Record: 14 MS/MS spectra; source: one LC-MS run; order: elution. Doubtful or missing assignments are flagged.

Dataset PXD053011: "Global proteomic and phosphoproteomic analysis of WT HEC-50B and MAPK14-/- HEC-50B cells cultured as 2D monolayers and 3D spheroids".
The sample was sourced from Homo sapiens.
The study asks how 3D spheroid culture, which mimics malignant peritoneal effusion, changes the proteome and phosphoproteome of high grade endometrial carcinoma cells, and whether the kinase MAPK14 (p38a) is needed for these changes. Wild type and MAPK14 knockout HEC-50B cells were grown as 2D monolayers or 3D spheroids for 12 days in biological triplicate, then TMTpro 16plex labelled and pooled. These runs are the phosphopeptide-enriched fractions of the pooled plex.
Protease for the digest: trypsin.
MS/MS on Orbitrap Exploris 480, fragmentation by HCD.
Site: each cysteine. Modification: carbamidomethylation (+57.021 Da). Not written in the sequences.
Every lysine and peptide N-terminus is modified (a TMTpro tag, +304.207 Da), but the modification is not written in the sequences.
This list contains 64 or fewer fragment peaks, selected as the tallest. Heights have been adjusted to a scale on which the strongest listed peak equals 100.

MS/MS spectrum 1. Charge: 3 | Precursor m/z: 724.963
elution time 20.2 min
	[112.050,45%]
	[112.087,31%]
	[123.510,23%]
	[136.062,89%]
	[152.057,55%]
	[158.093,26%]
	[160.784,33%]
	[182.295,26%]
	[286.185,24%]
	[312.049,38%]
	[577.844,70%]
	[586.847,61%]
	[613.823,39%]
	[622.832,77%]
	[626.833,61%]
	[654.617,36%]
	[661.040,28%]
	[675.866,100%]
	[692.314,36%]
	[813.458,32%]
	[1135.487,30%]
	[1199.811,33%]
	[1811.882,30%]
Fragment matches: nothing assigned
Ranking: unassigned

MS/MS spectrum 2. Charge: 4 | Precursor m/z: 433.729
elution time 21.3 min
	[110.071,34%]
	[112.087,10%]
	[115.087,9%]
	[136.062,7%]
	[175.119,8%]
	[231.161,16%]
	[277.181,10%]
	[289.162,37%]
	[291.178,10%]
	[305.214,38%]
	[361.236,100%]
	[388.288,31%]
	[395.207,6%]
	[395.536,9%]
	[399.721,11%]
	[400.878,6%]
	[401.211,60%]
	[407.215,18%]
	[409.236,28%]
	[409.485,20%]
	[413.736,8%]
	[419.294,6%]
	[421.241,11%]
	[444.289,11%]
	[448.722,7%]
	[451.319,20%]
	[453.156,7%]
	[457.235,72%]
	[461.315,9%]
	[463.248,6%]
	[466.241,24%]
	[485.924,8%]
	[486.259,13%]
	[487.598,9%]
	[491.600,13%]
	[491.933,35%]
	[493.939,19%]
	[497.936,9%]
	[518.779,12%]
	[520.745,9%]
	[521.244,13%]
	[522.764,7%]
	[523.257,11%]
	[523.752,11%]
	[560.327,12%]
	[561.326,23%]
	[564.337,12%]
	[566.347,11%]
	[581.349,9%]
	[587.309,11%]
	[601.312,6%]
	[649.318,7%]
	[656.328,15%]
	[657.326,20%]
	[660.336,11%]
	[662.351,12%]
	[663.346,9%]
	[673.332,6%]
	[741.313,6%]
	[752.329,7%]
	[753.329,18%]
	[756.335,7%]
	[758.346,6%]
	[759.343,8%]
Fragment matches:
- 451.319: y1 +K
- 361.236: y3++ +NR
- 461.315: b1 +R
- 231.161: b1++
- 518.779: y6-H3PO4++
- 587.309: y7-H3PO4++
- 581.349: b2-NH3
- 291.178: b2-NH3++
- 399.721: b4-H3PO4++
- 457.235: b5-H3PO4++
- 409.236: prec-H3PO4++++
- 110.071: H immonium
- 112.087: R-NH3 immonium
- 305.214: whole tag
- 409.485: prec-H3PO4++++ isotope
Ranking:
* RHMS[Phospho]DNRK [0.70]

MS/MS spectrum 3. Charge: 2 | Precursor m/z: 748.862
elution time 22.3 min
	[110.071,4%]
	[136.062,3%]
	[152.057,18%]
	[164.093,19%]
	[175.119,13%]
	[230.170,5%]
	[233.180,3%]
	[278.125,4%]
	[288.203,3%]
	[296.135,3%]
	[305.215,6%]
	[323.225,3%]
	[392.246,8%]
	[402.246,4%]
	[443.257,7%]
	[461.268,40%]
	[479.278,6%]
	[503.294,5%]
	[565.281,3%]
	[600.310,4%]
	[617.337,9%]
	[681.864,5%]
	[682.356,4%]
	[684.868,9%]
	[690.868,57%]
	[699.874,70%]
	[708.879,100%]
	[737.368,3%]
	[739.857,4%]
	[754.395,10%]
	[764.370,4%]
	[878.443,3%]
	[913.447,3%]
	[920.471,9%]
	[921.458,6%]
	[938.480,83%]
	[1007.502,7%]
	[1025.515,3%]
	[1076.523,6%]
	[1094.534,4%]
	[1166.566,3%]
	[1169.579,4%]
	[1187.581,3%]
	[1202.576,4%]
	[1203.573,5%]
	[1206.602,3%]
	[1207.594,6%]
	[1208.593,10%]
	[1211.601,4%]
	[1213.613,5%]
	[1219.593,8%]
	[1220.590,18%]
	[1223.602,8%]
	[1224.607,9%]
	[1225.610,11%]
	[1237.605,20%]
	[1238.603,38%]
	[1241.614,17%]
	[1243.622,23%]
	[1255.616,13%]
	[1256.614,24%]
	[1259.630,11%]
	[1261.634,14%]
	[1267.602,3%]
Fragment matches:
- 175.119: y1 +R
- 392.246: b1 +S
- 479.278: b2 +S
- 920.471: b7
- 461.268: b2-H2O
- 739.857: prec-H2O++
- 305.215: whole tag
Ranking:
* SSSPAGETEGDR [0.50]

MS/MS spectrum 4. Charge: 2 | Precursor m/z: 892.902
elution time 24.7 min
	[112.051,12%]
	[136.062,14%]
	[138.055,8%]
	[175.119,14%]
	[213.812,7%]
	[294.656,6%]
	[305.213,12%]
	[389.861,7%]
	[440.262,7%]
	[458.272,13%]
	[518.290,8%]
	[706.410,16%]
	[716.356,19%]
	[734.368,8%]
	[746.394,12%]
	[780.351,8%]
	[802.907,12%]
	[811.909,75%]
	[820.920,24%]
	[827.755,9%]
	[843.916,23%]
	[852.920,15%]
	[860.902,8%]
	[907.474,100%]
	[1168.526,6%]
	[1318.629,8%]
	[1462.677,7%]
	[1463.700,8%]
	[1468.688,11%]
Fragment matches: nothing assigned
Ranking: unassigned

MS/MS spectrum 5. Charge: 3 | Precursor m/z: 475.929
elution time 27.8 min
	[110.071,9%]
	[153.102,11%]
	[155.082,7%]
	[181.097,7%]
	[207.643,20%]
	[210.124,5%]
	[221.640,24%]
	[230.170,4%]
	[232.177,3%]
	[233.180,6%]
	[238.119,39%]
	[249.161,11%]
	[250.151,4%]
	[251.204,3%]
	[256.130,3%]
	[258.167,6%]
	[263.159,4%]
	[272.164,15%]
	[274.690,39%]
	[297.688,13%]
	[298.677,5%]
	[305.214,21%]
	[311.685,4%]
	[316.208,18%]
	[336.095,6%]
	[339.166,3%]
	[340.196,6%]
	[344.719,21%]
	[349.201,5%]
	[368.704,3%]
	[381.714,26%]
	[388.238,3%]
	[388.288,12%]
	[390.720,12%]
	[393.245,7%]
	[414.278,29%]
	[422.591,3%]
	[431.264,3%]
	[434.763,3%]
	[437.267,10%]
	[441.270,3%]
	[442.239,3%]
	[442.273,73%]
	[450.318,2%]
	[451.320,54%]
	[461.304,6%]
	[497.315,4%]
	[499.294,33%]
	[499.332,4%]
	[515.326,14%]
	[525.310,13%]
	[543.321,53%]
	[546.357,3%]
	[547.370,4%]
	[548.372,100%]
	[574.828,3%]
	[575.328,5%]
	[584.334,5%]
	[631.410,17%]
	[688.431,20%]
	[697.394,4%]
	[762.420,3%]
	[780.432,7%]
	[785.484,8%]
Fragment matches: nothing assigned
Ranking: no confident match

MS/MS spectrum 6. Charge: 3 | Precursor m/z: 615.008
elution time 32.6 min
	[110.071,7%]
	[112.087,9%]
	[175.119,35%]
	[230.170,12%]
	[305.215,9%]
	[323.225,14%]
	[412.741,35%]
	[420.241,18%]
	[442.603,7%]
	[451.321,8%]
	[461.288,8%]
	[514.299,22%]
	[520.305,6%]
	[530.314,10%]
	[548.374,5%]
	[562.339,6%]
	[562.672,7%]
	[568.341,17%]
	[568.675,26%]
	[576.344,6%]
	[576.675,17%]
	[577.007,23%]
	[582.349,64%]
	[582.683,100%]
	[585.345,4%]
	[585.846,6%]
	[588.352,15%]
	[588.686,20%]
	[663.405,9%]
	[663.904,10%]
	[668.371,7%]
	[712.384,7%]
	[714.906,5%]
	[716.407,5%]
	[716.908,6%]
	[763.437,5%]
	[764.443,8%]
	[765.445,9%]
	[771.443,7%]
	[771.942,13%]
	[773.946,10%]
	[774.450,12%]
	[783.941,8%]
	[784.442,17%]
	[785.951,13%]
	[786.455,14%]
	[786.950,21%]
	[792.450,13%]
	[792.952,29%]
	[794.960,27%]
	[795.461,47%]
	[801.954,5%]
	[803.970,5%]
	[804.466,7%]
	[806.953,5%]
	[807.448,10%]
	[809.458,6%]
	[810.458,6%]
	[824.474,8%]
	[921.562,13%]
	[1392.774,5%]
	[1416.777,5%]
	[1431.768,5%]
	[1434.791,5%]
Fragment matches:
- 175.119: y1 +R
- 514.299: y4 +PLE
- 824.474: y7 +PGR
- 412.741: y7++
- 712.384: y9++ +KS[Phospho]
- 420.241: b1 +D
- 807.448: y7-NH3
- 663.405: y9-H3PO4++
- 921.562: b3-H3PO4
- 461.288: b3-H3PO4++
- 582.349: prec-H3PO4+++
- 112.087: R-NH3 immonium
- 305.215: whole tag
- 582.683: prec-H3PO4+++ isotope
- 663.904: y9-H3PO4++ isotope
Ranking:
* DKS[Phospho]PGRPLER [0.60]

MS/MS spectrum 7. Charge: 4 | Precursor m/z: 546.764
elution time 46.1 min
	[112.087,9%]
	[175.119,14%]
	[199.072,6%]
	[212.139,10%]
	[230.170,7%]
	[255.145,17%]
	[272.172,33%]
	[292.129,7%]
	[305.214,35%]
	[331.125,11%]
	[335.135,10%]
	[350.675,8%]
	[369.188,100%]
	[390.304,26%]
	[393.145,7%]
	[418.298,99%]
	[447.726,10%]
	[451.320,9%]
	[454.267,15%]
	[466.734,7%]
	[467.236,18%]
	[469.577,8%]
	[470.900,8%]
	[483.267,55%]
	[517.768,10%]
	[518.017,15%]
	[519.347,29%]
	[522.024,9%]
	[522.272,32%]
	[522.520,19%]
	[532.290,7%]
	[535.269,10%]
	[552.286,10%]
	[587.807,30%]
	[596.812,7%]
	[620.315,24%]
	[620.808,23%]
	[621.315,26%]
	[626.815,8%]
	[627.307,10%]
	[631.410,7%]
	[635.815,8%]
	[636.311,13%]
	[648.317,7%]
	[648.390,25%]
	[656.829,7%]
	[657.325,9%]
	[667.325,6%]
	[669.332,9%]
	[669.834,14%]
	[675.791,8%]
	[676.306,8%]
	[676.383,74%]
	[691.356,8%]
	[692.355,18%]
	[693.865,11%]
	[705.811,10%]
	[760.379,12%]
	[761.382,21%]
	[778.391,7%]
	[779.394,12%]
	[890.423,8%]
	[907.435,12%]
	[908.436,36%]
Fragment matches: nothing assigned
Ranking: no reliable match

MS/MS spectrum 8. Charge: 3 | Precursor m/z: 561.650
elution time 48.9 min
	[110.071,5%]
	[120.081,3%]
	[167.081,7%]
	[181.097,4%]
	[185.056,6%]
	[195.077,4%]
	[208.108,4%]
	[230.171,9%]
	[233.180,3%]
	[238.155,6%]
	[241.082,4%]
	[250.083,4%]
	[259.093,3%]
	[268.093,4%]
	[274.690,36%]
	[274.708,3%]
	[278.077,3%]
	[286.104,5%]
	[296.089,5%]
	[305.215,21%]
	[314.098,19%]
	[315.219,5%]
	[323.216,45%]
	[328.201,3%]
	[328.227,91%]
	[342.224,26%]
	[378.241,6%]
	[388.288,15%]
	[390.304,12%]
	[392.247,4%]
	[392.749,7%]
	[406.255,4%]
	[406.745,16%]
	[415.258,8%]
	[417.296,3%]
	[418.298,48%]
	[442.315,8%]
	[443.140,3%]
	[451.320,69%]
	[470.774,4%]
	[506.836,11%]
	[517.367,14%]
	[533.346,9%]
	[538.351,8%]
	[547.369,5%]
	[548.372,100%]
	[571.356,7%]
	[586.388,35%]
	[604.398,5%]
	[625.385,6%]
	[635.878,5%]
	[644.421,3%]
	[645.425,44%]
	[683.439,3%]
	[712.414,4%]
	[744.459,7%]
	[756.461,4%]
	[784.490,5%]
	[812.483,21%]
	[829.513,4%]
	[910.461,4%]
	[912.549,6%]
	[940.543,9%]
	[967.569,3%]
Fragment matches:
- 451.320: y1 +K
- 548.372: y2 +P
- 274.690: y2++
- 645.425: y3 +P
- 323.216: y3++
- 418.298: b1 +L
- 517.367: b2 +V
- 910.461: b5 +S[Phospho]PE
- 756.461: y4-NH3
- 586.388: b3-H3PO4
- 683.439: b4-H3PO4
- 812.483: b5-H3PO4
- 940.543: b6-H3PO4
- 390.304: a1
- 305.215: whole tag
Ranking:
* LVS[Phospho]PEQPPK [0.98]
Calculated monoisotopic mass: 1681.9301 Da

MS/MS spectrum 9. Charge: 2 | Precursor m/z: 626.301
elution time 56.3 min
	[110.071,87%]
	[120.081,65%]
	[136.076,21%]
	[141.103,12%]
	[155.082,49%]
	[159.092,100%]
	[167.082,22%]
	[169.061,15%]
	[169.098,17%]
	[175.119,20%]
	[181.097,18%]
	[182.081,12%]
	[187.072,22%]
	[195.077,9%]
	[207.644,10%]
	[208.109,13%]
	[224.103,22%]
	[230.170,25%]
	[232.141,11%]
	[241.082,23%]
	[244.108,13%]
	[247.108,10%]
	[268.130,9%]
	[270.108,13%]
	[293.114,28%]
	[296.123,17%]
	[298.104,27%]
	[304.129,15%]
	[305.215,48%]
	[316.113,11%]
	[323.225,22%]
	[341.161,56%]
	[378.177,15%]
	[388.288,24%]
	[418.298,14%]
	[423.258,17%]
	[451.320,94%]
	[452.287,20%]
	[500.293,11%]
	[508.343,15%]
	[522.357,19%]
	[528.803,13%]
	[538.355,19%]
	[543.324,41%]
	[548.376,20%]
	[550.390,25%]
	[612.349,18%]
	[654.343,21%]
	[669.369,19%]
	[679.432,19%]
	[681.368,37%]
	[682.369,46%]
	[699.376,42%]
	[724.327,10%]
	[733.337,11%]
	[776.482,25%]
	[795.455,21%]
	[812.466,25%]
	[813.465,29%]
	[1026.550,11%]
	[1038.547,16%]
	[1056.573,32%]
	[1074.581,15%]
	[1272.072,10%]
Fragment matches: nothing assigned
Ranking: no peptide assigned

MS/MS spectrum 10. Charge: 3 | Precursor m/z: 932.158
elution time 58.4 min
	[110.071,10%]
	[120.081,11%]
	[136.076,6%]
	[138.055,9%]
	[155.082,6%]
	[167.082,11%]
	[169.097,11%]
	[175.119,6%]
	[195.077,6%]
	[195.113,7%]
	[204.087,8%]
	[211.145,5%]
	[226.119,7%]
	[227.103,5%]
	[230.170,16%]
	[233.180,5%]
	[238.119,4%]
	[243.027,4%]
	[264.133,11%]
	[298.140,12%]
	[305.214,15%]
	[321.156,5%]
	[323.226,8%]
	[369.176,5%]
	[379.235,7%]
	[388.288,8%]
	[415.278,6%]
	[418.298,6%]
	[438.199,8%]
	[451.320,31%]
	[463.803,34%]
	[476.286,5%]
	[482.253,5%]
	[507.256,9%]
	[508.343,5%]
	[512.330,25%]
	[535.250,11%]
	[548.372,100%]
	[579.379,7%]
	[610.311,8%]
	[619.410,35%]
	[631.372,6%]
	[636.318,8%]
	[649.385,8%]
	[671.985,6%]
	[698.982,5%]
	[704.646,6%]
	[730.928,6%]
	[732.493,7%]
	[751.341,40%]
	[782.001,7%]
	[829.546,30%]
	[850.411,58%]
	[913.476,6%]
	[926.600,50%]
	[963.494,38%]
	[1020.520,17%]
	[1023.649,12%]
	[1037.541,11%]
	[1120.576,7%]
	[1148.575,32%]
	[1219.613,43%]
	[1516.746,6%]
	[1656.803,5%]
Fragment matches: nothing assigned
Ranking: no peptide assigned

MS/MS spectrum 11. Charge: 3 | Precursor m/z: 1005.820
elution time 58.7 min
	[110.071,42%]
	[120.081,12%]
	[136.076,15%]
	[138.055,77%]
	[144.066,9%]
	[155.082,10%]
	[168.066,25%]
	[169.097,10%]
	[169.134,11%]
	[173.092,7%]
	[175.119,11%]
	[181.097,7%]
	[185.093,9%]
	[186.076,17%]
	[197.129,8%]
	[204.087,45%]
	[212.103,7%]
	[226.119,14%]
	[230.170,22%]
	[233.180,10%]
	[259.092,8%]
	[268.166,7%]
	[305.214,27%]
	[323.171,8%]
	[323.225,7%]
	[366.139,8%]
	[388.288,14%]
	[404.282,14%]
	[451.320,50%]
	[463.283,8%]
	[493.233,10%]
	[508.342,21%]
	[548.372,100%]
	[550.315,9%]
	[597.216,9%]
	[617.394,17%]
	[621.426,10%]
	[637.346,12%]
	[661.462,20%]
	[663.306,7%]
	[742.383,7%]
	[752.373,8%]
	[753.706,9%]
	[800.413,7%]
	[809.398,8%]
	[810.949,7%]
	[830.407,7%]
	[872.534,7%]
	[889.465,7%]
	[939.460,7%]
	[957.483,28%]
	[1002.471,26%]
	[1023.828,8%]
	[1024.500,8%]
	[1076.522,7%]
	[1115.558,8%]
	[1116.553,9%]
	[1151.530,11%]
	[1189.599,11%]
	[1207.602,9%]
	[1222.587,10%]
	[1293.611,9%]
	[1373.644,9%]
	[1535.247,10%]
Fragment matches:
- 451.320: y1 +K
- 548.372: y2 +P
- 661.462: y3 +L
- 463.283: b2 +AS
- 550.315: b3 +S
- 637.346: b4 +S
- 752.373: b5 +D
- 809.398: b6 +G
- 1076.522: b9-H3PO4
- 1189.599: b10-H3PO4
- 305.214: whole tag
Ranking:
* ASSSDGPT[Phospho]SLPASDEDPEGAVLPK [0.30]
* ASSSDGPTSLPAS[Phospho]DEDPEGAVLPK [0.30]
* ASSSDGPTS[Phospho]LPASDEDPEGAVLPK [0.25]
The fragments leave the site open.

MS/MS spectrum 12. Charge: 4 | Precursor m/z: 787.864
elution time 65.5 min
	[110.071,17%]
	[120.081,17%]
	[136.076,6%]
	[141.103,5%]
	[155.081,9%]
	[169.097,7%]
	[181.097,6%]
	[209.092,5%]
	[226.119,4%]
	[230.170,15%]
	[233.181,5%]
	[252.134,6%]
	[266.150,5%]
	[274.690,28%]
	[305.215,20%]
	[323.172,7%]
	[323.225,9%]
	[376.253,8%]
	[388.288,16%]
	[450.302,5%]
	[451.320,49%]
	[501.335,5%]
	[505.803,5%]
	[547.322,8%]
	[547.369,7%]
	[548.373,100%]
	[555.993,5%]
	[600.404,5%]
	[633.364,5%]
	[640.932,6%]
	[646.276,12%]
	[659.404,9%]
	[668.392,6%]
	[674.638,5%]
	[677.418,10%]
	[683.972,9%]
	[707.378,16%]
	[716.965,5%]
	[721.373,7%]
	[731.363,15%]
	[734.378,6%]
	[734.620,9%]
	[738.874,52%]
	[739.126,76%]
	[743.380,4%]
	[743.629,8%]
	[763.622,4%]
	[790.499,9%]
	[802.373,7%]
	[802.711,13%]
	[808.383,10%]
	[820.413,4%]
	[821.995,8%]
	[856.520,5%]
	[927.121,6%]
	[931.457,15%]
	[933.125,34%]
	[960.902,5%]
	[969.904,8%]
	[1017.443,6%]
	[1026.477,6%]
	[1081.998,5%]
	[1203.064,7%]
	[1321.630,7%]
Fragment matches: nothing assigned
Ranking: no peptide assigned

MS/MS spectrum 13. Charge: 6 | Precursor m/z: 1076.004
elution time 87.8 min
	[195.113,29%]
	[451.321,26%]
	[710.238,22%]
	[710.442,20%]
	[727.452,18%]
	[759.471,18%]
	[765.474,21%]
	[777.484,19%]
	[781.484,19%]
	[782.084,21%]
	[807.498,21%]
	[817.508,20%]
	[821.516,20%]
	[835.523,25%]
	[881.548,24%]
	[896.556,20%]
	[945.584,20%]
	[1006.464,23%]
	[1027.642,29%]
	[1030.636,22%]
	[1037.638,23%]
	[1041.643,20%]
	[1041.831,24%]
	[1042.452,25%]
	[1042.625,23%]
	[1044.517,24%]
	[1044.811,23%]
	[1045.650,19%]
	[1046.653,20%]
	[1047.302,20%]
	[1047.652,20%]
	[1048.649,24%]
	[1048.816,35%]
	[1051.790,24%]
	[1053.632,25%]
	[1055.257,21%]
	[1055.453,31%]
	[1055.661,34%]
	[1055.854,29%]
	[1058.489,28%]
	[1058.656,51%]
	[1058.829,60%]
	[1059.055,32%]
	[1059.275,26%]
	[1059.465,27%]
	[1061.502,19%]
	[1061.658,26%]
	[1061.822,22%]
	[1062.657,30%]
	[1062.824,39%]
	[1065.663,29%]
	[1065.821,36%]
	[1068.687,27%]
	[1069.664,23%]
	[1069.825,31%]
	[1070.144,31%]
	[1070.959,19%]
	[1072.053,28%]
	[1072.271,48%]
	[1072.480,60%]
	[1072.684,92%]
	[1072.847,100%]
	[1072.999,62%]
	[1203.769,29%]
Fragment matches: nothing assigned
Ranking: no reliable match

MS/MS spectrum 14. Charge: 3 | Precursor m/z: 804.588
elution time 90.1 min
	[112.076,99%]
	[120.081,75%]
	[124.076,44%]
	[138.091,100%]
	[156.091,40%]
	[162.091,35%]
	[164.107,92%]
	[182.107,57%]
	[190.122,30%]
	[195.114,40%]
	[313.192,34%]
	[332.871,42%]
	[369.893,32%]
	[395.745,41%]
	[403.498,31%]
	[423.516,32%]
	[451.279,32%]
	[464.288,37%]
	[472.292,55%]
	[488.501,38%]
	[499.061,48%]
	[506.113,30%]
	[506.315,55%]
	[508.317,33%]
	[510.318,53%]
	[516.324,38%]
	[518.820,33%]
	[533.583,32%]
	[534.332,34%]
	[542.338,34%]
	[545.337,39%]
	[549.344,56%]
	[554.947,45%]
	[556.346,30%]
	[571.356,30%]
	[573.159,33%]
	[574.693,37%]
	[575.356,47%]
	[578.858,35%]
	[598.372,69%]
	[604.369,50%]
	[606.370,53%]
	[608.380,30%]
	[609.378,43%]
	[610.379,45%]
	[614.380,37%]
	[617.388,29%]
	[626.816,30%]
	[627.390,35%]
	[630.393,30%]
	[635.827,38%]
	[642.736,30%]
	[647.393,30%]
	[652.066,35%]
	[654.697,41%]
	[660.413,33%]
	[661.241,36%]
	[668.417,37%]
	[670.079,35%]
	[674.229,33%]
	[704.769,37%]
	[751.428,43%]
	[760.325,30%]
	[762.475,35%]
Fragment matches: nothing assigned
Ranking: unidentified